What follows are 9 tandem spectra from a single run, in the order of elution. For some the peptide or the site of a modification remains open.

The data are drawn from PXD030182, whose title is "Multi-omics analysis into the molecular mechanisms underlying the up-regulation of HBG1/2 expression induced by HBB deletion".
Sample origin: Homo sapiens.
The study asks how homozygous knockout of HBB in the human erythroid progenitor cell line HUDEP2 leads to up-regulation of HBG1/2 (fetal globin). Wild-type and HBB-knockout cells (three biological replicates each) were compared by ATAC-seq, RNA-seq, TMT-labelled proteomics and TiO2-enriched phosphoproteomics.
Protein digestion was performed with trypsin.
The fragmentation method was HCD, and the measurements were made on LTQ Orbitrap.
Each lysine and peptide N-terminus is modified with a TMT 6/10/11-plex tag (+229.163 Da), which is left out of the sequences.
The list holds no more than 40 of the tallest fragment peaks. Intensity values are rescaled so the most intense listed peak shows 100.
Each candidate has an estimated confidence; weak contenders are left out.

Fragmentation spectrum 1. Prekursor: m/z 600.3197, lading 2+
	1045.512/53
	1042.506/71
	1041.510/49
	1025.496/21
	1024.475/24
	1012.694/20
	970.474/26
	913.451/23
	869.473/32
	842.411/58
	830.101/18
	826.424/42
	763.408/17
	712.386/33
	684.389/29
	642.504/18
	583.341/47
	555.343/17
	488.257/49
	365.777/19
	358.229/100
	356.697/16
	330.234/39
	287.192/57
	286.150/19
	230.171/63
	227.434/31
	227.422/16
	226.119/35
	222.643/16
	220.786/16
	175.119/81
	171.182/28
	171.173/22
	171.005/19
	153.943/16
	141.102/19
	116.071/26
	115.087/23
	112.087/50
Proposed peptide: GAPQEGGAQR
Confidence: 85%
Other candidates: anything else, probability 15%
Mods: only the fixed ones; Error: -0.7 ppm; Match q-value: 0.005
Identified fragments:
112.087	imm(R-NH3)
175.119	y1
226.119	PQ internal
230.171	tag ion
286.150	y2-NH3
287.192	b1
330.234	a2
358.229	b2
488.257	y5
555.343	a4
583.341	b4
684.389	a5
712.386	b5
826.424	b7
842.411	y8
913.451	y9

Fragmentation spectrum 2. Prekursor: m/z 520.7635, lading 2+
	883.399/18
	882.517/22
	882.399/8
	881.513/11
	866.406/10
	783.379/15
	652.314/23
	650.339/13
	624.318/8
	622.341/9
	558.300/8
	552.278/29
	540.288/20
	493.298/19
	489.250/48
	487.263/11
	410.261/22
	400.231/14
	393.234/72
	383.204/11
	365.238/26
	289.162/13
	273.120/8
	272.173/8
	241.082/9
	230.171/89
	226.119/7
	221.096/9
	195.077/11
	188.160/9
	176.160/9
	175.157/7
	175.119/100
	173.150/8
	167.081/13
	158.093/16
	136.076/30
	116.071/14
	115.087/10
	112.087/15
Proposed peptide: SGDYVDR
Confidence: 40%
Other candidates: anything else, probability 60%
Identified fragments:
112.087	imm(R-NH3)
136.076	imm(Y)
158.093	y1-NH3
175.119	y1
230.171	tag ion
273.120	y2-NH3
489.250	b3
552.278	y4
624.318	a4
652.314	b4
866.406	b6

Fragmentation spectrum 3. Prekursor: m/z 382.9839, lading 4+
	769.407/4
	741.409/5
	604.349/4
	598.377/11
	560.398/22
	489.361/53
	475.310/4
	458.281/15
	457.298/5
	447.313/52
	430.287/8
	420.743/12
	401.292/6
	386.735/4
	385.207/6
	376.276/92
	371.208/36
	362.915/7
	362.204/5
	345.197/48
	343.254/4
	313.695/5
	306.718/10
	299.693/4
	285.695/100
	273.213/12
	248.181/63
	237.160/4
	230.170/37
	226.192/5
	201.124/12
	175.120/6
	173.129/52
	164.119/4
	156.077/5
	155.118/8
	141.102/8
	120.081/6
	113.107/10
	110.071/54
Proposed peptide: no peptide assigned

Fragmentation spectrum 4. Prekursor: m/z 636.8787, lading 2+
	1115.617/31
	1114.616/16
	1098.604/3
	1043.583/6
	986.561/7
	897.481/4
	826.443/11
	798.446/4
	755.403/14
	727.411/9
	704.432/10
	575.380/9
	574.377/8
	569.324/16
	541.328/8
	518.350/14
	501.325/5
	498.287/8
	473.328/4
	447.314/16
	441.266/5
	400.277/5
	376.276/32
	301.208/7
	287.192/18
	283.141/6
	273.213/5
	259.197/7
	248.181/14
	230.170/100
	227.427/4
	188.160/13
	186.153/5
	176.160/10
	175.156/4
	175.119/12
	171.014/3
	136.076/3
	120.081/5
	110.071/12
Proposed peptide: GPGQDRGK
Confidence: 35%
Other candidates: anything else, probability 65%
Identified fragments:
230.170	tag ion
259.197	a1
283.141	PGQ internal
287.192	b1
376.276	y1
441.266	b3
541.328	a4
569.324	b4
704.432	y4
897.481	b7
986.561	y7

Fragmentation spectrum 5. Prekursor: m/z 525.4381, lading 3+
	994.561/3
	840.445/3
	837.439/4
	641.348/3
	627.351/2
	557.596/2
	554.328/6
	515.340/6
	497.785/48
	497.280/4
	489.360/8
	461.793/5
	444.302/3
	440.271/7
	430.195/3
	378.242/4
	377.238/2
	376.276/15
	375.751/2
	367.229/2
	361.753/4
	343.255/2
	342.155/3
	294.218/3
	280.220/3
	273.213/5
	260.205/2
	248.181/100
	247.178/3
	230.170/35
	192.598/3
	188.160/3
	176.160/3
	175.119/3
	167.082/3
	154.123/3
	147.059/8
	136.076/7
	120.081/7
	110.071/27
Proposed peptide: no confident match

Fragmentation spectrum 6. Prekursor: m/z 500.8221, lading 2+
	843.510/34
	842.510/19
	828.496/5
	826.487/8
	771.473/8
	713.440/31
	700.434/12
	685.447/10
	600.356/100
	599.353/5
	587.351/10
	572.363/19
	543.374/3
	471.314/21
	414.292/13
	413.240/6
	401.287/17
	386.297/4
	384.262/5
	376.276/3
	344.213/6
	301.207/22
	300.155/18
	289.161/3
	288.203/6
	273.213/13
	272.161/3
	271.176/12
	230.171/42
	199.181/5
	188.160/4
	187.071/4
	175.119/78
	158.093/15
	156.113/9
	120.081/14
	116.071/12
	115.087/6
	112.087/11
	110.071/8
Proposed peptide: ALGELLR
Confidence: 85%
Other candidates: ALADILR, probability 5%
Different peptides fit this precursor.
Mods: only the fixed ones; Error: +1.7 ppm; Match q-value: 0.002
Identified fragments, assuming the first:
112.087	imm(R-NH3)
158.093	y1-NH3
175.119	y1
187.071	GE internal
230.171	tag ion
271.176	y2-NH3
273.213	a1
288.203	y2
300.155	LGE internal
301.207	b1
384.262	y3-NH3
386.297	a2
401.287	y3
413.240	LGEL internal
414.292	b2
471.314	b3
572.363	a4
587.351	y5
600.356	b4
685.447	a5
700.434	y6
713.440	b5

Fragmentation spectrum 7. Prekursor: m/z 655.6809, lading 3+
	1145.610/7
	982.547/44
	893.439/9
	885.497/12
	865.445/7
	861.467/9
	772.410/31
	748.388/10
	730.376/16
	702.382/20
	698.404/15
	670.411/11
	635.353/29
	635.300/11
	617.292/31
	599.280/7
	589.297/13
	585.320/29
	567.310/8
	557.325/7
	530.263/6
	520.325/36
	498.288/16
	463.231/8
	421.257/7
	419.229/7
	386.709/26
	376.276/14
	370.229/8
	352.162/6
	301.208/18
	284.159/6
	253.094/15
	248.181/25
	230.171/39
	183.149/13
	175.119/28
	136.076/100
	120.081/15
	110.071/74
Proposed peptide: unknown

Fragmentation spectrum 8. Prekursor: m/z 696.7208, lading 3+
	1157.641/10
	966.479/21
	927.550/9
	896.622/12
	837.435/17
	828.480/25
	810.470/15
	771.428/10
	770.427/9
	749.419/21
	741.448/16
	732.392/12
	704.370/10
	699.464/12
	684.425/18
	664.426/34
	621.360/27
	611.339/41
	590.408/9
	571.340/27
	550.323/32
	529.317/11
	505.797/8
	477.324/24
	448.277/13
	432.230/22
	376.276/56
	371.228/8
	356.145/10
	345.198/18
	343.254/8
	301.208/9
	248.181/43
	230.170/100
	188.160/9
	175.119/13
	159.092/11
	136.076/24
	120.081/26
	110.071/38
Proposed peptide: no confident match

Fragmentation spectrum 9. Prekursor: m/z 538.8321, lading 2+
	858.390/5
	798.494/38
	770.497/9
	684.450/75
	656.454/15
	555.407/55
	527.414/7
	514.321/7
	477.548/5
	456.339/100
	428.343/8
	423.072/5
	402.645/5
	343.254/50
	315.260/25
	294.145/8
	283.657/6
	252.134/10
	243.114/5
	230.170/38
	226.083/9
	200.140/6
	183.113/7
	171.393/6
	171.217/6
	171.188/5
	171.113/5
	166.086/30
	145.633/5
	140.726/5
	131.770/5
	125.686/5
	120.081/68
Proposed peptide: not identified